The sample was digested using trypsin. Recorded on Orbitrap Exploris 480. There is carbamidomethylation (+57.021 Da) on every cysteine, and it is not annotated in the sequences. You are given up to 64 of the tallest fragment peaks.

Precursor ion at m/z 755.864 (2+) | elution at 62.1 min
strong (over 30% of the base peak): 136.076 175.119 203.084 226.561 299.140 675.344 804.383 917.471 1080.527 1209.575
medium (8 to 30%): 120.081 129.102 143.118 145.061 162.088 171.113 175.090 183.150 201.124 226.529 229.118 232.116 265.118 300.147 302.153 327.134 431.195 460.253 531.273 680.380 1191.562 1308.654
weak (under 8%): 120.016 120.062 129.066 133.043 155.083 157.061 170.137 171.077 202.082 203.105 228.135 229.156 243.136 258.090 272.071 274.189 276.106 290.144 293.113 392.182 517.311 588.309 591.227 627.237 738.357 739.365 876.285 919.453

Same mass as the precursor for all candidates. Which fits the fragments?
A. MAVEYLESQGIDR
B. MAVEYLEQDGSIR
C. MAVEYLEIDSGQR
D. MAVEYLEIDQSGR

A, peptide MAVEYLESQGIDR. Matched b and y ions per candidate: 13 for A, 10 for B, 10 for C and 10 for D.

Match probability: 99%
Assignments: 175.119 (y1 +R), 290.144 (y2 +D), 460.253 (y4 +GI), 588.309 (y5 +Q), 675.344 (y6 +S), 804.383 (y7 +E), 917.471 (y8 +L), 1080.527 (y9 +Y), 1209.575 (y10 +E), 1308.654 (y11 +V), 203.084 (b2 +MA), 302.153 (b3 +V), 431.195 (b4 +E), 1191.562 (y10-H2O), 175.090 (a2), 143.118 (int. AV-CO), 171.113 (int. AV), 201.124 (int. VE-CO), 229.118 (int. VE), 265.118 (int. EY-CO), 293.113 (int. EY), 392.182 (int. VEY), 136.076 (imm Y)